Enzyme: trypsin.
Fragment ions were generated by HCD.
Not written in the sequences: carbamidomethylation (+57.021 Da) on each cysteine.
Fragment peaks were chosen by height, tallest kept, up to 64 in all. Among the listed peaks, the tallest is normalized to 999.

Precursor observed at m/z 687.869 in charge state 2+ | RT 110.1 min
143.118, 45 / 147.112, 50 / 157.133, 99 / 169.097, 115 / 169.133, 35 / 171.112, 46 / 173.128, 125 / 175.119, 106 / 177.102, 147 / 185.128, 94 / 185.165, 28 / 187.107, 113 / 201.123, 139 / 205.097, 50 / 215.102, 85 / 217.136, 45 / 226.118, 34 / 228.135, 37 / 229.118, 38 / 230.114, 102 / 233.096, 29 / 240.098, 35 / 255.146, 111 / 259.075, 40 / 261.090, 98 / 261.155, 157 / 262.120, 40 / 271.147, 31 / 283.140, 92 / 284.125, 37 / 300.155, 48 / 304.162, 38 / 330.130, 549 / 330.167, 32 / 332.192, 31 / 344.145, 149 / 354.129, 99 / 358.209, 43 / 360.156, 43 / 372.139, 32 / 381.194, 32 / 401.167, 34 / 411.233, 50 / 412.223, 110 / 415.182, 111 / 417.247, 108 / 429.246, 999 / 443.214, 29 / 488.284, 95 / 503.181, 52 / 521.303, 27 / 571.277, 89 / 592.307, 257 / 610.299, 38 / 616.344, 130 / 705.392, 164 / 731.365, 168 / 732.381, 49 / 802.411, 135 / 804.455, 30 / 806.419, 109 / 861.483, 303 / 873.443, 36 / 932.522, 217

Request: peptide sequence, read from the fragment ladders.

The precursor is at m/z 687.869, its charge is 2+, and its neutral mass is 1373.723 Da.

y-ion series, C-terminus onward, starting at 19.018 (water plus a proton):
y1 147.112: +128.094 = K
y2 261.155: +114.043 = N
y3 332.192: +71.037 = A
y4 429.246: +97.054 = P
y5 592.307: +163.061 = Y
y6 705.392: +113.085 = L/I
y7 804.455: +99.063 = V
y8 861.483: +57.028 = G
y9 932.522: +71.039 = A
The gap from the last y ion to the whole peptide (MH+) is 442.21, which corresponds to a gap that this step does not resolve

Reading the b ions from the N-terminus, with a proton (1.007) as the start:
b2 215.102: +214.095 = a gap (could be D + V, in either order)
b3 330.130: +115.028 = D
b4 443.214: +113.084 = L/I
b ion 571.277: +128.063 = a gap (could be Q, or A + G, in either order)

That gives [214.095]DLAGVLYPANK; these steps do not settle the rest. L stands for leucine or isoleucine, which have the same mass.

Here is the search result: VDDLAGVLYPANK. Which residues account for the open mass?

Gap 214.095 -> VD (214.095)
Total: 1373.719 Da calculated, 1373.723 Da from the precursor.

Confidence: 0.99
Annotated peaks: y4 = 429.246, b3 = 330.130, y8 = 861.483, y5 = 592.307, y9 = 932.522, y6 = 705.392, y2 = 261.155, int DDL = 344.145, int DL-28 = 201.123, int PA = 169.097, a2 = 187.107, int DDLA = 415.182, y4-17 = 412.223, int LA-28 = 157.133, int LA = 185.128, int PAN = 283.140, b6 = 571.277, b2 = 215.102, y1 = 147.112, y4-18 = 411.233, int DLA = 300.155, int DL = 229.118, int AGV = 228.135, y3 = 332.192, y7 = 804.455, b4 = 443.214